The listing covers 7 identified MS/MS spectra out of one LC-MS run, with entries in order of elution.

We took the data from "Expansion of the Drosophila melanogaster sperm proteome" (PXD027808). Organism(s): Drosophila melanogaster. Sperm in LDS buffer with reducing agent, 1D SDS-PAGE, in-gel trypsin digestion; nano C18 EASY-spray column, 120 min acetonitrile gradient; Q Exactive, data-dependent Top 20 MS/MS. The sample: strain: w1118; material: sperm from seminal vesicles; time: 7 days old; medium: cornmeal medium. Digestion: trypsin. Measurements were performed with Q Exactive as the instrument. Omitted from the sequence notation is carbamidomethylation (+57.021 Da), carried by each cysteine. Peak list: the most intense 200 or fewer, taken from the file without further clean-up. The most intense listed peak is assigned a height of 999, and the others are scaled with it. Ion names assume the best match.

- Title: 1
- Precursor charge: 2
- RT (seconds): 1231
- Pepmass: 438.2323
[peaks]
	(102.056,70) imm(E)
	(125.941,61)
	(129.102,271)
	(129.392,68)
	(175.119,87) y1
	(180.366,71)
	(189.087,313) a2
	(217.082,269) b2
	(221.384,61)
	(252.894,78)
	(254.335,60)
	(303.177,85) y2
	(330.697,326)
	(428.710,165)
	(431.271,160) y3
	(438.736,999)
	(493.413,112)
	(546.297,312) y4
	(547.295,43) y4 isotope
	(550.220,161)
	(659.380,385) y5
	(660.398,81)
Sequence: SELDKQR
ID confidence: 99%

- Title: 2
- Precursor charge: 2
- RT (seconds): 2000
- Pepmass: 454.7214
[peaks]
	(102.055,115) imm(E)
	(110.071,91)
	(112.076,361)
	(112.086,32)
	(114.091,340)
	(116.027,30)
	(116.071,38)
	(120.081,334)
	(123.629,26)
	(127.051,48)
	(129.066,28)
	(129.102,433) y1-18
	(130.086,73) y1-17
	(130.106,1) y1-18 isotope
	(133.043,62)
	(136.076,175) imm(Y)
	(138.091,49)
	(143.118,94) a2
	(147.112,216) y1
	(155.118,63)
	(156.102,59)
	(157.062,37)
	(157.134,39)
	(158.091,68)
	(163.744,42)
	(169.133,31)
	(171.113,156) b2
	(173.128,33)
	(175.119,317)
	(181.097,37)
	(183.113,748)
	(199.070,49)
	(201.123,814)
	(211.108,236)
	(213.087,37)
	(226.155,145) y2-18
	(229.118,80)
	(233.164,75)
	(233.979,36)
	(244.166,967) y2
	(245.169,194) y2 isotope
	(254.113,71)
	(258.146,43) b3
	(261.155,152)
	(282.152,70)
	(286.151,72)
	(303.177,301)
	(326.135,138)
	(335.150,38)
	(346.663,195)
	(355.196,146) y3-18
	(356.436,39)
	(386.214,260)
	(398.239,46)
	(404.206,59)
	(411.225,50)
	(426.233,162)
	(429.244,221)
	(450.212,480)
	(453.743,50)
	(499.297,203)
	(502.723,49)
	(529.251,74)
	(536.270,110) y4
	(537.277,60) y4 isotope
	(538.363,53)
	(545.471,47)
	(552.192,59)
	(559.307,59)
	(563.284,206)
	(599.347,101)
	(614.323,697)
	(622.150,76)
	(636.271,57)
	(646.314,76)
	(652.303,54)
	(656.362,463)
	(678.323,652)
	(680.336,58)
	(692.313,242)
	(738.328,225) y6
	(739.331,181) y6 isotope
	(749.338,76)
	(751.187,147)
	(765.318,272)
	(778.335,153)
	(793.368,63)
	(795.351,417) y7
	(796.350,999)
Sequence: IGSDYEPK
ID confidence: 99%

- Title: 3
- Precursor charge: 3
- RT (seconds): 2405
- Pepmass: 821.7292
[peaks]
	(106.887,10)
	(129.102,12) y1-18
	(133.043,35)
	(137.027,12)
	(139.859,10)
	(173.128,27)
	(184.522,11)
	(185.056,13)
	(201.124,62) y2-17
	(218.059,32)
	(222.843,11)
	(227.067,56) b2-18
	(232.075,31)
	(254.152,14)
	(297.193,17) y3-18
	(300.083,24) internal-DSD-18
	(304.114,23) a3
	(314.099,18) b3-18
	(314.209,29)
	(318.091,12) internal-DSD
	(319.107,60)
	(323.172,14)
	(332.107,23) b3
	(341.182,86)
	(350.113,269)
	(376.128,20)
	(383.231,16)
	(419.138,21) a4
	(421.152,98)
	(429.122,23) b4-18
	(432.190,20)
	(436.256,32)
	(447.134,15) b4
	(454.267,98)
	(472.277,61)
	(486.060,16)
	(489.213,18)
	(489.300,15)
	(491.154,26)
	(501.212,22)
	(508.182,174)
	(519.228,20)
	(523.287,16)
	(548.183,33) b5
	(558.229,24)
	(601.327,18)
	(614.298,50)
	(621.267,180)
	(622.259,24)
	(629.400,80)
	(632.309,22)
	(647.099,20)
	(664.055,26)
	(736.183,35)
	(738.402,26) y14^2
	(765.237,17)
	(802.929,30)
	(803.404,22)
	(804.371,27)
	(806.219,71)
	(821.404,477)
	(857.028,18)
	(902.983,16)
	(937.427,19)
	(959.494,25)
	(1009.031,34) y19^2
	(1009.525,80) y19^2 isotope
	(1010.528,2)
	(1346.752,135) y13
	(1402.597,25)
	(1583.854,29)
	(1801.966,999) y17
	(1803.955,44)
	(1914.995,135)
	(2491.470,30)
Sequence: [Acetyl]-SDSDTNPTQEPDRPAPNVGKPAK
ID confidence: 90%

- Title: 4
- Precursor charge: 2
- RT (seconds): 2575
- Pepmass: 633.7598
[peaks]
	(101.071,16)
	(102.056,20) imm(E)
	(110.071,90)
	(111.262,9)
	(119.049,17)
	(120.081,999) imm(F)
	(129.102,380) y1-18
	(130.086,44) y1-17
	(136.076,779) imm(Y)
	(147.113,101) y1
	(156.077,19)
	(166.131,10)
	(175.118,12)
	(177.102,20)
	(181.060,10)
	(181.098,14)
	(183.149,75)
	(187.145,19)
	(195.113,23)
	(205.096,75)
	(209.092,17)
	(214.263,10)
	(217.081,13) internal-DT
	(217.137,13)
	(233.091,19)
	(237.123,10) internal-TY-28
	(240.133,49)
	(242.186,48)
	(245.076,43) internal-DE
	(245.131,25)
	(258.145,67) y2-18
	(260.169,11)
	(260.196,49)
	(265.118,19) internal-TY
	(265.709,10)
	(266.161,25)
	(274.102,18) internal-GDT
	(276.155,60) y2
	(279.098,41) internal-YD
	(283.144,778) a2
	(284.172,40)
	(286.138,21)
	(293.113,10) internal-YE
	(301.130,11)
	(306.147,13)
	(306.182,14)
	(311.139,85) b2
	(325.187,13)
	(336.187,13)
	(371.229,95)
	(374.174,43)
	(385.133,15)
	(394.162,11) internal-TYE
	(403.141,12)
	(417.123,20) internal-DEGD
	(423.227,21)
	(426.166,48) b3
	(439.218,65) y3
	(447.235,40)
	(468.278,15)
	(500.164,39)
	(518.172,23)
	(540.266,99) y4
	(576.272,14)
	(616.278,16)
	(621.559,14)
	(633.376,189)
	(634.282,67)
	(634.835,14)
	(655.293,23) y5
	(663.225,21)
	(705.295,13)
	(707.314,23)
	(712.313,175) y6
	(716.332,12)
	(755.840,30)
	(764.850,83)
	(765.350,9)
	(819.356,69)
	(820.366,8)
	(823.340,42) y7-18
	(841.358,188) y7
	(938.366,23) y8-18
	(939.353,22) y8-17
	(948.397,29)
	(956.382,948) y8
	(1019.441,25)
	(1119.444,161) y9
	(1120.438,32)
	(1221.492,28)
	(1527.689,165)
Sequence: FYDEGDTYEK
ID confidence: 99%
Likely also present: LKEPPINSAENEEYHK/3 at m/z 633.31, with b2 242.186, y2 284.172, b3 371.229, y3 447.235, b4 468.278, y8 1019.441

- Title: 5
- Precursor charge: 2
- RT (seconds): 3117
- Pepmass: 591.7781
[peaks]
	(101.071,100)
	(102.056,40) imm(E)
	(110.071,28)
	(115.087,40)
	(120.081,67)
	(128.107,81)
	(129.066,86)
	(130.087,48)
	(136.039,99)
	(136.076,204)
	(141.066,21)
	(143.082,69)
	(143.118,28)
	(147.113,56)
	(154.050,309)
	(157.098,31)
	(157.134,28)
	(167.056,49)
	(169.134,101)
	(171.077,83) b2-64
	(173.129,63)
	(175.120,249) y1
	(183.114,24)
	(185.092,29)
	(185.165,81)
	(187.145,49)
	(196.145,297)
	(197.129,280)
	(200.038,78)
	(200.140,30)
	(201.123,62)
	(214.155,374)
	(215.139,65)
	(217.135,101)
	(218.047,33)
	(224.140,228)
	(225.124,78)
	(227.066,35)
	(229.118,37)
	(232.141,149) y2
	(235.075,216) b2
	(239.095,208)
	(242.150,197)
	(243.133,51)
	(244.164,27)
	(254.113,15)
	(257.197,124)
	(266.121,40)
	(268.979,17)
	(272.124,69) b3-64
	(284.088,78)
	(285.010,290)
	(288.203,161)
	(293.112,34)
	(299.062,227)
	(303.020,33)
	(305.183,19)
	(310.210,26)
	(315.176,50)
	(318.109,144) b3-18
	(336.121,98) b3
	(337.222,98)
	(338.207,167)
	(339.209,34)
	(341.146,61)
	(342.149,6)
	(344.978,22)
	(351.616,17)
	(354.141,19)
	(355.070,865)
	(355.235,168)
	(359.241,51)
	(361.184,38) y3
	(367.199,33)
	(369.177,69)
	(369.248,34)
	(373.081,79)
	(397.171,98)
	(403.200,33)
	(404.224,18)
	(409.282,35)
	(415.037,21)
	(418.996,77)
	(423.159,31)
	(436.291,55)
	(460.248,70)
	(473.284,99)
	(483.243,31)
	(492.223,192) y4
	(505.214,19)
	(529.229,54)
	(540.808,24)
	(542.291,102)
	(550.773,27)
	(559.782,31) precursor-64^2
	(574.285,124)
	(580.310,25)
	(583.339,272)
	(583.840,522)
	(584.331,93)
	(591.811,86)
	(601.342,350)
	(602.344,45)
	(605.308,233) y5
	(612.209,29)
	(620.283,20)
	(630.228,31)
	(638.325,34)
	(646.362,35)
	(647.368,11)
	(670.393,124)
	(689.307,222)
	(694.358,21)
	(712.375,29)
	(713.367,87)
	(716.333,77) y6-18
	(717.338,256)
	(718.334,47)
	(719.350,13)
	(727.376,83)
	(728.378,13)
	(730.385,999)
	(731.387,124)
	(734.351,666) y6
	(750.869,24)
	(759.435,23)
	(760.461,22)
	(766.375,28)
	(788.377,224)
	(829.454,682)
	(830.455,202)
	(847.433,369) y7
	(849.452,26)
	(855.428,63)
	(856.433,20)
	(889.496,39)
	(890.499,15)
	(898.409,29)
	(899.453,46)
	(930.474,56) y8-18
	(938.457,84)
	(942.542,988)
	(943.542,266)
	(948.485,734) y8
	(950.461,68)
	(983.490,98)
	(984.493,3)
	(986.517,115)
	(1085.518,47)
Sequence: SM[Oxidation]TIEIMEGR
ID confidence: 99%
Likely also present: QLLVEQNAIR/2 at m/z 592.35, with b2 242.150, y2 288.203, b3 355.235, y3 359.241, y4 473.284, y5 601.342, y6 730.385, y7 829.454, y8 942.542

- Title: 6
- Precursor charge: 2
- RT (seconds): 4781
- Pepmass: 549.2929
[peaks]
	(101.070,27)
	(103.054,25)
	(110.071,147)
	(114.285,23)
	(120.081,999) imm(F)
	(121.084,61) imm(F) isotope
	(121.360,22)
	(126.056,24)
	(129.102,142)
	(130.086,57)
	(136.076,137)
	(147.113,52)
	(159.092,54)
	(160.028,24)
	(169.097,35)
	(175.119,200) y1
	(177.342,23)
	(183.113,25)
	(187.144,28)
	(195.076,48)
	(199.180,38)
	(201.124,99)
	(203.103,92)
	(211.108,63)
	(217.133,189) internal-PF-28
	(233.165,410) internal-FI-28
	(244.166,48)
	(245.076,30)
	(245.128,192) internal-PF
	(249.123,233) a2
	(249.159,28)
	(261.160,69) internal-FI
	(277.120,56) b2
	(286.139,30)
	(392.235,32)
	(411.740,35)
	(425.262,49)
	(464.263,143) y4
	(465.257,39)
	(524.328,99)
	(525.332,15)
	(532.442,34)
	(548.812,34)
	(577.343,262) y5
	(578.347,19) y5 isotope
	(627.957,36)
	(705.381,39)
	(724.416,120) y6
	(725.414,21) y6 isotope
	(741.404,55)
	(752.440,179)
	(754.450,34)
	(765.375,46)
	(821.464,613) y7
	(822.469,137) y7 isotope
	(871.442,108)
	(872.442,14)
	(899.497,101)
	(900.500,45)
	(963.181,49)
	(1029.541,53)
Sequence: FEPFIAAFR
ID confidence: 99%

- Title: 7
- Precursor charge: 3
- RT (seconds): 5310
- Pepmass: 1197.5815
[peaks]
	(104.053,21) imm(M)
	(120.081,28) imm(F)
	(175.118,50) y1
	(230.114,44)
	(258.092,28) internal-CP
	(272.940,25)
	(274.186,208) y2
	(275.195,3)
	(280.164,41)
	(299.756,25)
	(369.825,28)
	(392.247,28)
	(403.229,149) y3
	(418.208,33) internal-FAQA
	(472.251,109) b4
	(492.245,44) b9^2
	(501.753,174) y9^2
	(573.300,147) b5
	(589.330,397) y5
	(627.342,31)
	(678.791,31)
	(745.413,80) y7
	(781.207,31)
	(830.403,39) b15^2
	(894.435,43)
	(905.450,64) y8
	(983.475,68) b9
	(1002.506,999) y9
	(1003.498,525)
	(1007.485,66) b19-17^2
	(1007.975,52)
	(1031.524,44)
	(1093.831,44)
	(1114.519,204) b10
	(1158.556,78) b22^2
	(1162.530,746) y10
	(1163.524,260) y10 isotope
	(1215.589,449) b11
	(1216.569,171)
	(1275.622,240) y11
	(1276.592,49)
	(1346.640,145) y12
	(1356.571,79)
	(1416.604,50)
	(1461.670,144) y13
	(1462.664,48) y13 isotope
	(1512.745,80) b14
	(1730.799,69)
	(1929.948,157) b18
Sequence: RLSDTPANQMTPSIFAQATVDALCPCGVSVEVR
ID confidence: 99%